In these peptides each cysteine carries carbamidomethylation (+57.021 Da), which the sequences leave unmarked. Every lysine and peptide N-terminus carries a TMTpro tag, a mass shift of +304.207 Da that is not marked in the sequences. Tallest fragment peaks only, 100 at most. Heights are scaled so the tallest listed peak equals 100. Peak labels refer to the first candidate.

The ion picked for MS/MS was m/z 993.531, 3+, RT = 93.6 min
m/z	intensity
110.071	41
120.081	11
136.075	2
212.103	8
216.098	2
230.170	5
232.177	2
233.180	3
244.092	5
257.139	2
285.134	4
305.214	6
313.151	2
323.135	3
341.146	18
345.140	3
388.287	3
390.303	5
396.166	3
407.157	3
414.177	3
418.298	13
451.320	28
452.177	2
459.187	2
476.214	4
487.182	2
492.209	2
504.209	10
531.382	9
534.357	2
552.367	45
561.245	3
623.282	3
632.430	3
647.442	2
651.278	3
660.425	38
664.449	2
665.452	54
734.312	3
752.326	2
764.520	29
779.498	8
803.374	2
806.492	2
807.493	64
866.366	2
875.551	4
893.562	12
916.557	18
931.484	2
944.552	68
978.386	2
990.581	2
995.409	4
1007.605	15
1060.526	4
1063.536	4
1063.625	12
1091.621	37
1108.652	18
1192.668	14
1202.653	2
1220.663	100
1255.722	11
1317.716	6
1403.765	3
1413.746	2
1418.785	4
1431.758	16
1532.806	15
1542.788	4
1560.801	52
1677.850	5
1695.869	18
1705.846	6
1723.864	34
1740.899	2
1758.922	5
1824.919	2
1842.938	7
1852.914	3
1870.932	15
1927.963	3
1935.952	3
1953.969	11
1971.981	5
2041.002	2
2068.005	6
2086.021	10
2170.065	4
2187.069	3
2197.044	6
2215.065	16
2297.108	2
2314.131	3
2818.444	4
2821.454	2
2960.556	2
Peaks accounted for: 110.07: H immonium | 120.08: F immonium | 136.08: Y immonium | 212.10: internal PN | 216.10: internal TN | 244.09: internal NE | 257.14: internal FH-CO | 285.13: internal FH | 305.21: intact tag | 323.14: internal EPN-H2O | 341.15: internal EPN | 345.14: internal TNE | 390.30: a1 | 396.17: internal EFH-H2O | 407.16: internal NEY | 414.18: internal EFH | 418.30: b1 | 451.32: y1 | 492.21: internal FTNE | 504.21: internal PNEY | 531.38: b2 | 534.36: y2-H2O | 552.37: y2 | 561.25: internal EFHF | 632.43: a3 | 647.44: y3-H2O | 651.28: internal PNEYF | 660.43: b3 | 665.45: y3 | 752.33: internal PNEYFT | 764.52: y4 | 779.50: a4 | 807.49: b4 | 875.55: y5-H2O | 893.56: y5 | 916.56: a5 | 944.55: b5 | 990.58: y6-NH3 | 1007.61: y6 | 1063.63: a6 | 1091.62: b6 | 1108.65: y7 | 1192.67: a7 | 1202.65: b7-H2O | 1220.66: b7 | 1255.72: y8 | 1317.72: b8 | 1403.77: a9 | 1413.75: b9-H2O | 1418.79: y9 | 1431.76: b9 | 1532.81: a10 | 1542.79: b10-H2O | 1560.80: b10 | 1695.87: a11 | 1705.85: b11-H2O | 1723.86: b11 | 1740.90: y12-H2O | 1758.92: y12 | 1842.94: a12 | 1852.91: b12-H2O | 1870.93: b12 | 1953.97: b13-H2O | 1971.98: b13 | 2068.01: b14-H2O | 2086.02: b14 | 2187.07: a15 | 2197.04: b15-H2O | 2215.07: b15 | 2297.11: b16-NH3 | 2314.13: b16
Suggested sequence: ILEFHFEPNEYFTNEVLTK
Probability correct: 99%
Could also be: nothing close
Molecular formula: C128[13C]14H210N26[15N]4O39 | Calculated monoisotopic mass: 2977.5723 Da | Matched intensity: 92% | Cleavage: one end was not made by the enzyme | Residues the ladder does not order: none

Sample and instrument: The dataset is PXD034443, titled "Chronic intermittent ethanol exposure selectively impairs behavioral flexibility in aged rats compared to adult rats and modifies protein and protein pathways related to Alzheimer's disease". Source organism: Rattus norvegicus. Recorded for this sample: material: hippocampus; time: aged (70 weeks old at start); tmt mix: ethanol gavage and water gavage rats; fraction: 7. The digestion used trypsin. Spectra were acquired on Q Exactive HF.